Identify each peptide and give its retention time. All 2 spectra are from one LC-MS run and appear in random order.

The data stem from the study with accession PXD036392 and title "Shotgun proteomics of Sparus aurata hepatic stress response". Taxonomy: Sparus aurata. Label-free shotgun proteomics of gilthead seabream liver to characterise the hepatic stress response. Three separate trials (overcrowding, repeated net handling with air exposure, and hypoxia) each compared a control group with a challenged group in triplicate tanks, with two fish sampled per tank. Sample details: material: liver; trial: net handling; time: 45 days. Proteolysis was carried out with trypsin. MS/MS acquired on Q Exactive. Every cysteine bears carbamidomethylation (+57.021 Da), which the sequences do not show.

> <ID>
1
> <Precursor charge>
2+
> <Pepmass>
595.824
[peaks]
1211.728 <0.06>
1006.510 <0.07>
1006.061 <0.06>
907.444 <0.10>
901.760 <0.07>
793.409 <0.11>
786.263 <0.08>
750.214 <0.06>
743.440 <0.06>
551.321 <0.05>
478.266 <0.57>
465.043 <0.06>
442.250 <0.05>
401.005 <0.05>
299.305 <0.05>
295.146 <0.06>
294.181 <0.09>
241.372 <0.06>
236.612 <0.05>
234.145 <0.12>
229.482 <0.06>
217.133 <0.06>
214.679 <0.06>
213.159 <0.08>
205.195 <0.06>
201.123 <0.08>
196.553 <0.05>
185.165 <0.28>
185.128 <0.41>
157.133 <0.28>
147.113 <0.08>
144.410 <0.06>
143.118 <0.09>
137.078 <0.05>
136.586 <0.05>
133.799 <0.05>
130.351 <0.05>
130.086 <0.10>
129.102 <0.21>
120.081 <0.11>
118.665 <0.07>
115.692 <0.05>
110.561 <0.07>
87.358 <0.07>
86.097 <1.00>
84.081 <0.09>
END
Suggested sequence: IAVNSEVPFSK
How sure: 99%
Ion assignments: [(147.11, "y1 +K"), (234.15, "y2 +S"), (478.27, "y4 +PF"), (793.41, "y7 +SEV"), (907.44, "y8 +N"), (1006.51, "y9 +V"), (185.13, "b2 +IA"), (129.10, "y1-H2O"), (130.09, "y1-NH3"), (157.13, "a2"), (84.08, "imm(K-NH3)"), (86.10, "imm(L/I)"), (120.08, "imm(F)")]
tR = 63.3 min

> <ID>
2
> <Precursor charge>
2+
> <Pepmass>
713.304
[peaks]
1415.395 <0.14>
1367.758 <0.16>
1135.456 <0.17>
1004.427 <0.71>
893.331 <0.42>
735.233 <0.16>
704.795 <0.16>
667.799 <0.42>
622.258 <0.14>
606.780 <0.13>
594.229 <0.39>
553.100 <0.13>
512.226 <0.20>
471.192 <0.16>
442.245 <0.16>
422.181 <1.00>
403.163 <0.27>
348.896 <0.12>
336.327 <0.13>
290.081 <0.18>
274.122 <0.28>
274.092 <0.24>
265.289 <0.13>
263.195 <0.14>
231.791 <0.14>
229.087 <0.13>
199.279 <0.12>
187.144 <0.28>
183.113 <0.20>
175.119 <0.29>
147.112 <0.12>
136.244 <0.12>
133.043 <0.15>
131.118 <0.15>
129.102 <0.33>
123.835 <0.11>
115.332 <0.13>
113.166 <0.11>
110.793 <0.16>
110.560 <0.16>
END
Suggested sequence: LCELCRGDCSR
How sure: 99%
Ion assignments: [(175.12, "y1 +R"), (422.18, "y3 +CS"), (594.23, "y5 +GD"), (512.23, "y8++ +LCR"), (274.12, "b2 +LC"), (403.16, "b3 +E"), (1004.43, "b8"), (893.33, "y7-NH3"), (1135.46, "y9-NH3"), (704.80, "prec-NH3++"), (290.08, "CE internal"), (133.04, "imm(C(cam))")]
tR = 21.4 min